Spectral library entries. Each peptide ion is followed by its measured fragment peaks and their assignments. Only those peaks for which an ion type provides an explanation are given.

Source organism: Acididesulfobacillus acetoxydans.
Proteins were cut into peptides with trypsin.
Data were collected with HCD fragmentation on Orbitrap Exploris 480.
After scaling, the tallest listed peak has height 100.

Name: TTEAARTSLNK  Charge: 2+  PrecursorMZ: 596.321
129.103	80	y(1)-H2O
130.087	36	y(1)-NH3
147.114	39	y(1)
203.104	32	b(2)
243.148	21	y(2)-H2O
261.157	30	y(2)
545.800	77	y(10)(2+)
587.321	73	precursor-H2O(2+)
587.814	100	precursor-NH3(2+)
630.328	21	b(6)
860.509	24	y(8)
931.486	41	b(9)
989.547	55	y(9)
1045.539	33	b(10)
Match probability: 98%